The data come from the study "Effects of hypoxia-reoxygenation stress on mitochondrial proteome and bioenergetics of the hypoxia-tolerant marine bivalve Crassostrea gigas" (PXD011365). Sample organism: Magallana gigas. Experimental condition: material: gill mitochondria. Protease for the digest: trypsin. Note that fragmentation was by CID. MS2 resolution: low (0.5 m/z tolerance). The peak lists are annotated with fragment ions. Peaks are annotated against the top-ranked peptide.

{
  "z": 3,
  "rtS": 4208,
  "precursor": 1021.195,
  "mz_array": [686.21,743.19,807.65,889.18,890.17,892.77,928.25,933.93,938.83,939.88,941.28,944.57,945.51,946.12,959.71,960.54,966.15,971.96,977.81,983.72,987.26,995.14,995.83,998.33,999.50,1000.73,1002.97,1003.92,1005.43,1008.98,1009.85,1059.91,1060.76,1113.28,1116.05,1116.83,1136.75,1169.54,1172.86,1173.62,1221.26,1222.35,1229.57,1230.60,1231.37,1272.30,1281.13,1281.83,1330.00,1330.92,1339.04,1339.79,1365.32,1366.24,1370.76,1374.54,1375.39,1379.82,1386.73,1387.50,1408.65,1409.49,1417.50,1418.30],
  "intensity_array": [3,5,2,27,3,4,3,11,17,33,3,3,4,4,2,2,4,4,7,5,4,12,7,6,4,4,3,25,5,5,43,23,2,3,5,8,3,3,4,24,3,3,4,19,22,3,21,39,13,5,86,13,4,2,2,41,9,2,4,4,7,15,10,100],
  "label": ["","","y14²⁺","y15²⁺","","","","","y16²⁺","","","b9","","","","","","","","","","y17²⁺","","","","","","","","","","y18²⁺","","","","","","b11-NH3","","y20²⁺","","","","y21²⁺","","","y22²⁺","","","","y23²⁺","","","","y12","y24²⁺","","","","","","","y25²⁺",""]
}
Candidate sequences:
1. LNSADTDNLEIVYENPKQLELVTSEVK, confident
Modified residues: none
Molecular formula: C133H217N33O49
Share of listed intensity explained: 38%
Neutral mass: 3060.563 Da
Stretches of unproven order: L1-N2, N8-L9, E14-N15, P16-K27